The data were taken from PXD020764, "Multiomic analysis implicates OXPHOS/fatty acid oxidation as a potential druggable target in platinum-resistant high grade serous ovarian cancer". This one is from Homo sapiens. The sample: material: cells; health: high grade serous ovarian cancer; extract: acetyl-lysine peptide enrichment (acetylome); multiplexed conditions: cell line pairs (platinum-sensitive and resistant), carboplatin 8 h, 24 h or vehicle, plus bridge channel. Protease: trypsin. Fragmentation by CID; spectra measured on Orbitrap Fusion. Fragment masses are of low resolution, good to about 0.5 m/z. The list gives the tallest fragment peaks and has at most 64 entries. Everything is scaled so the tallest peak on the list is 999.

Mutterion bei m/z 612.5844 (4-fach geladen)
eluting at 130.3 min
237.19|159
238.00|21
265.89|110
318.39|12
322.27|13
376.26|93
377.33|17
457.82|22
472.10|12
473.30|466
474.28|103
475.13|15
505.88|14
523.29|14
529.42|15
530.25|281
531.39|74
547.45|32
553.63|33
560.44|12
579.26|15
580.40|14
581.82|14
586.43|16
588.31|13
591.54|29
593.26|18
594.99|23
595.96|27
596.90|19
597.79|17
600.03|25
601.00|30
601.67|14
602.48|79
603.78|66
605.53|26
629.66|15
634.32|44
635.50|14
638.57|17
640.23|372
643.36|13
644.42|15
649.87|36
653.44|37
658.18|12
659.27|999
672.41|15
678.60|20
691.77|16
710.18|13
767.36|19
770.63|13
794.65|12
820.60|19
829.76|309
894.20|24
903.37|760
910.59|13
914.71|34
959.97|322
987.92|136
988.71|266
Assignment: [+229.1629]-YQVFFFGTHETAFLGPK[+229.1629]
ID confidence: 99%
Modified residues: a TMT 6/10/11-plex tag on the N-terminus and a TMT 6/10/11-plex tag on K17 | Elemental formula: C114[13C]8H173N23[15N]2O28 | Mass error: -0.2 ppm | Cleavages seen: 5 of 16 | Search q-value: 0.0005 | Source protein: Hepatoma-derived growth factor (HDGF, P51858) | Species: Homo sapiens | Order not shown by the fragments: Y1-A12
What each peak is:
- b13^2, 903.37
- y2, 473.30
- b14^2, 959.97
- b12^2, 829.76
- y3, 530.25
- y2^2, 237.19
- b15^2, 987.92
- y3^2, 265.89
- y2 iso1, 474.28
- y1, 376.26
- y3 iso1, 531.39
- y1 iso1, 377.33